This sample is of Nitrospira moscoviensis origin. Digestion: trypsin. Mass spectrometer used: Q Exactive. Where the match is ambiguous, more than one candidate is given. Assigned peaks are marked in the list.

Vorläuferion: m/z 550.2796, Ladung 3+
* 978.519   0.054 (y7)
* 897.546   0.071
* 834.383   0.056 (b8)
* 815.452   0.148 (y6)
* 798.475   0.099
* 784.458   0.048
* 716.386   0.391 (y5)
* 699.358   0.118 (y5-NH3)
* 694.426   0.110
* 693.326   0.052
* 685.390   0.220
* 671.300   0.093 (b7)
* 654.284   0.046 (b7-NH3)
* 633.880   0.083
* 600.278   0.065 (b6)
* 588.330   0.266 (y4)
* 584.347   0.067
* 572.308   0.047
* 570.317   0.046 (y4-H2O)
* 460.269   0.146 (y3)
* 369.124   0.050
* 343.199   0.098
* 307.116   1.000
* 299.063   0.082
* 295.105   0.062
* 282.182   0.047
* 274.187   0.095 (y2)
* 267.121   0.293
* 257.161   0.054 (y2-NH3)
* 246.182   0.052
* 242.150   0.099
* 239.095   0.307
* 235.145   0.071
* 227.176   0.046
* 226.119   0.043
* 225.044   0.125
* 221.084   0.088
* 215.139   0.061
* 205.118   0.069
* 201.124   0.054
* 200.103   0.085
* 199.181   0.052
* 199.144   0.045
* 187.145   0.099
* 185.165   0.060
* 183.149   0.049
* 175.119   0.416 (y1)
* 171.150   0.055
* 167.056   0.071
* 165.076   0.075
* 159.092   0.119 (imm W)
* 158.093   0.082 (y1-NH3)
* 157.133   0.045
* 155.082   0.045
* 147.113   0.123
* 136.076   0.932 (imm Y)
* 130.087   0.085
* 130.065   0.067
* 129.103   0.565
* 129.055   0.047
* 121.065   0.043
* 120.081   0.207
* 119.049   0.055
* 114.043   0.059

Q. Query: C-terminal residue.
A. Arginine, symbol R.

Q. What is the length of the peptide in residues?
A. The peptide has 14 residues.

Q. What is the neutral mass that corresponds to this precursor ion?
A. 1647.817 Da, calculated as (m/z − 1.00728) × 3.

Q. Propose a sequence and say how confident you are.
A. GNKANDAYVQQWVR - 99%

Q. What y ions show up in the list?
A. y1, y2, y3, y4, y5, y6 and y7.